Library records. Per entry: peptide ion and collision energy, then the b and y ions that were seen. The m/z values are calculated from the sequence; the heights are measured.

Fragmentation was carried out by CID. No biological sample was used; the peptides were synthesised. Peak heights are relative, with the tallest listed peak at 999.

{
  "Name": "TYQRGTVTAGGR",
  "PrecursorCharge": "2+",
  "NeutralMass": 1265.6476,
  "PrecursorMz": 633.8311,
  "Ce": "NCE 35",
  "mz_array": [1092.54, 1035.52, 1002.54, 978.50, 907.46, 874.49, 806.42, 718.38, 707.35, 661.36, 606.30, 583.31, 560.32, 549.28, 518.26, 501.78, 461.25, 454.24, 437.75, 393.18, 360.20, 354.18, 331.19, 289.16, 265.12, 232.14],
  "intensity_array": [223, 114, 7, 229, 150, 51, 228, 999, 65, 146, 46, 116, 195, 300, 23, 117, 288, 12, 81, 32, 140, 1, 9, 82, 62, 14],
  "ion": ["b11", "b10", "y10", "b9", "b8", "y9", "b7", "y8", "b6", "y7", "b5", "y11++", "y6", "b4", "b10++", "y10++", "y5", "b8++", "y9++", "b3", "y4", "b6++", "y7++", "y3", "b2", "y2"]
}

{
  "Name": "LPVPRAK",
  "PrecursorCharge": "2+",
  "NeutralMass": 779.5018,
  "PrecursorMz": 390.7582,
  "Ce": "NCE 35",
  "mz_array": [667.42, 634.40, 570.37, 563.37, 471.30, 407.27, 374.25, 334.22, 317.71, 310.21, 285.69, 282.19, 236.16, 218.15, 211.14, 147.11],
  "intensity_array": [112, 21, 248, 5, 639, 5, 32, 999, 19, 114, 99, 16, 11, 5, 176, 10],
  "ion": ["y6", "b6", "y5", "b5", "y4", "b4", "y3", "y6++", "b6++", "b3", "y5++", "b5++", "y4++", "y2", "b2", "y1"]
}

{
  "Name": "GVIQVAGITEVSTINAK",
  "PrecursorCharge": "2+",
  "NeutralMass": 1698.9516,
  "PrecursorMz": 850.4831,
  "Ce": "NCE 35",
  "mz_array": [1642.94, 1553.85, 1543.87, 1482.82, 1430.78, 1368.77, 1302.73, 1255.69, 1203.66, 1154.64, 1132.62, 1075.60, 1067.61, 968.54, 962.52, 861.47, 839.50, 821.97, 772.44, 738.45, 732.43, 715.90, 651.87, 633.36, 625.37, 602.33, 568.35, 546.32, 538.30, 497.31, 445.28, 431.24, 398.24, 332.19, 270.18],
  "intensity_array": [1, 62, 2, 70, 36, 270, 153, 58, 639, 326, 812, 183, 419, 159, 999, 271, 164, 44, 82, 558, 278, 98, 7, 488, 96, 35, 213, 323, 3, 134, 83, 1, 26, 184, 10],
  "ion": ["y16", "b16", "y15", "b15", "y14", "b14", "y13", "b13", "y12", "b12", "y11", "y10", "b11", "b10", "y9", "y8", "b9", "y16++", "y15++", "b8", "y7", "y14++", "y13++", "y6", "b7", "y12++", "b6", "y5", "y10++", "b5", "y4", "y8++", "b4", "y3", "b3"]
}

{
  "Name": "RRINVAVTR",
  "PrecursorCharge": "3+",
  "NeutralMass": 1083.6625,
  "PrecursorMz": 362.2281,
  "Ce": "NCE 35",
  "mz_array": [910.56, 809.51, 772.47, 710.44, 659.38, 639.40, 545.34, 540.34, 464.79, 455.78, 446.27, 426.29, 405.26, 386.74, 375.24, 355.72, 330.20, 320.21, 313.21, 276.17, 273.17, 270.67, 223.64, 213.65, 188.12, 175.12, 157.11, 138.59],
  "intensity_array": [1, 5, 49, 21, 44, 6, 110, 9, 326, 326, 999, 29, 541, 11, 732, 154, 5, 82, 47, 330, 13, 162, 23, 26, 17, 341, 80, 3],
  "ion": ["b8", "b7", "y7", "b6", "y6", "b5", "y5", "b4", "y8++", "b8++", "y4", "b3", "b7++", "y7++", "y3", "b6++", "y6++", "b5++", "b2", "y2", "y5++", "b4++", "y4++", "b3++", "y3++", "y1", "b2++", "y2++"]
}

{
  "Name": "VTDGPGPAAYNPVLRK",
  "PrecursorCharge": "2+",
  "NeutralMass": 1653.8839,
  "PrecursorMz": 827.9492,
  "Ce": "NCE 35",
  "mz_array": [1555.82, 1508.79, 1454.78, 1352.68, 1339.75, 1282.73, 1239.60, 1185.67, 1140.53, 1128.65, 1043.48, 1031.60, 960.56, 929.44, 889.53, 778.41, 766.37, 754.90, 727.89, 726.46, 695.34, 670.38, 641.87, 624.30, 612.42, 593.34, 564.83, 527.25, 516.30, 515.37, 470.22, 416.30, 373.17, 316.15, 303.21],
  "intensity_array": [1, 8, 13, 16, 13, 42, 14, 45, 4, 174, 46, 30, 143, 29, 189, 101, 41, 54, 176, 127, 22, 999, 181, 5, 173, 66, 86, 15, 4, 9, 5, 27, 5, 2, 29],
  "ion": ["y15", "b15", "y14", "b14", "y13", "y12", "b13", "y11", "b12", "y10", "b11", "y9", "y8", "b10", "y7", "y15++", "b9", "b15++", "y14++", "y6", "b8", "y13++", "y12++", "b7", "y5", "y11++", "y10++", "b6", "y9++", "y4", "b5", "y3", "b4", "b3", "y2"]
}

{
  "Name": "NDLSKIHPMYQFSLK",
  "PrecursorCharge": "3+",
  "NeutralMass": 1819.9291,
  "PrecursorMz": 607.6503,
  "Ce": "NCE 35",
  "mz_array": [1474.71, 1263.66, 1199.59, 1150.57, 1036.52, 1013.51, 916.46, 905.48, 853.95, 837.92, 808.43, 796.44, 785.42, 781.38, 739.89, 737.86, 696.38, 671.37, 664.33, 632.33, 622.36, 600.30, 575.79, 558.29, 518.77, 507.26, 494.30, 453.25, 430.19, 404.72, 393.21, 347.23, 343.16, 336.19, 311.68, 260.20, 247.65, 230.08, 174.12],
  "intensity_array": [1, 6, 1, 23, 2, 172, 42, 5, 96, 38, 298, 654, 203, 61, 701, 7, 116, 23, 13, 104, 66, 28, 119, 46, 54, 999, 50, 29, 24, 24, 10, 19, 97, 4, 9, 13, 3, 72, 1],
  "ion": ["b12", "y10", "b10", "y9", "b9", "y8", "y7", "b8", "y14++", "b14++", "b7", "y13++", "y6", "b13++", "y12++", "b12++", "y11++", "b6", "b11++", "y10++", "y5", "b10++", "y9++", "b5", "b9++", "y8++", "y4", "b8++", "b4", "b7++", "y6++", "y3", "b3", "b6++", "y5++", "y2", "y4++", "b2", "y3++"]
}